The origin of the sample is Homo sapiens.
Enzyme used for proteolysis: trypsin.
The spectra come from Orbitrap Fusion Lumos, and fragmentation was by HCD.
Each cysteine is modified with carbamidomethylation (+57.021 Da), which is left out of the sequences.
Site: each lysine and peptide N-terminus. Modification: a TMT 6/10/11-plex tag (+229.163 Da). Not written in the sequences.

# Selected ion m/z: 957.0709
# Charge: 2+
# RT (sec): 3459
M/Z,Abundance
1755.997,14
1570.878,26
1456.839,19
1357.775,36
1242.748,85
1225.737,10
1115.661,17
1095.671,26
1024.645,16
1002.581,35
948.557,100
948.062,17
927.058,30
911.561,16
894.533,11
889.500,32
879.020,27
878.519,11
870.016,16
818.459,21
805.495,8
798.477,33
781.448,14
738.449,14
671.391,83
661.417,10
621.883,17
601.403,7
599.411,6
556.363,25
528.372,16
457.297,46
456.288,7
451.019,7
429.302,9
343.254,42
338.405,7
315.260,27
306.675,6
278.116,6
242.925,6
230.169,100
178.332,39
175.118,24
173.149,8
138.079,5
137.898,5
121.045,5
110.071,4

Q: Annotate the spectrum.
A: 175.118 (y1+); 661.417 (y3+); 798.477 (y4+); 911.561 (y5+); 1024.645 (y6+); 1095.671 (y7+); 1242.748 (y8+); 621.883 (y8++); 1357.775 (y9+); 1456.839 (y10+); 1570.878 (y11+); 343.254 (b1+); 457.297 (b2+); 556.363 (b3+); 671.391 (b4+); 818.459 (b5+); 889.500 (b6+); 1002.581 (b7+); 1115.661 (b8+); 805.495 (b10++); 870.016 (b11++); 781.448 (y4-NH3+); 894.533 (y5-NH3+); 315.260 (a1+); 429.302 (a2+); 528.372 (a3+); 948.062 (precursor-H2O++); 948.557 (precursor-NH3++); 110.071 (immonium H); 230.169 (intact tag)

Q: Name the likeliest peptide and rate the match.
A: LNVDFALIHKER
Assignment confidence: 0.99

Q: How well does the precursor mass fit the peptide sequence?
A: Expected m/z 957.0723; deviation -1.4 ppm.